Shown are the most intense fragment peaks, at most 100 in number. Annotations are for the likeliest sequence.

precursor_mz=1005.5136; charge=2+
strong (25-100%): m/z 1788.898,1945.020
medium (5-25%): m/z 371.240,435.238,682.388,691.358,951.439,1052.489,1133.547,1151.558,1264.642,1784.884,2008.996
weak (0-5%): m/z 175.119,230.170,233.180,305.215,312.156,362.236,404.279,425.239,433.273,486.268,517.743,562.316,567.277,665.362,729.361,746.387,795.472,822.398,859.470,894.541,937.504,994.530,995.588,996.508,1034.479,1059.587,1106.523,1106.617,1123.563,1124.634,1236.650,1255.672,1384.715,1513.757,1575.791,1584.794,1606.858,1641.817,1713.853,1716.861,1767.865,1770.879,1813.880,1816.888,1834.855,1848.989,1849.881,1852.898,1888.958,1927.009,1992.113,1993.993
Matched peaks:
mz,ion
175.119,y1 +R
435.238,y3 +IM[Oxidation]
746.387,y6 +PVD
859.470,y7 +I
1059.587,y9 +TV
362.236,b1 +[TMTpro]-G
433.273,b2 +A
562.316,b3 +E
691.358,b4 +E
822.398,b5 +M
951.439,b6 +E
1052.489,b7 +T
1151.558,b8 +V
1264.642,b9 +I
1575.791,b12 +PVD
371.240,y3-CH4SO
486.268,y4-CH4SO
682.388,y6-CH4SO
729.361,y6-NH3
795.472,y7-CH4SO
894.541,y8-CH4SO
995.588,y9-CH4SO
1124.634,y10-CH4SO
1255.672,y11-CH4SO
1384.715,y12-CH4SO
1513.757,y13-CH4SO
1584.794,y14-CH4SO
1034.479,b7-H2O
1133.547,b8-H2O
1123.563,a8
1236.650,a9
996.508,parent-H2O 2+
312.156,internal PVD
425.239,internal IPVD
305.215,cleaved tag
Shortlist:
1. [TMTpro]-GAEEMETVIPVDIM[Oxidation]R (firm, 99%)
Modified residues: a TMTpro tag on the N-terminus and oxidation on M14 | Chemical formula: C79[13C]7H145N19[15N]2O29S2 | Calculated mass: 2009.0134 Da | Error: -0.4 ppm | Protein: Parkinson disease protein 7 homolog (Park7, O88767) | Location: 13-27 | Order taken from the database: P10-D12, I13-M14

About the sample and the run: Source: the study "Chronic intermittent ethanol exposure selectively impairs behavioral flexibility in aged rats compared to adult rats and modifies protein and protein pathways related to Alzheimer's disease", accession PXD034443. The origin of the sample is Rattus norvegicus. Protease used: trypsin. Tandem mass spectra were obtained on Q Exactive HF.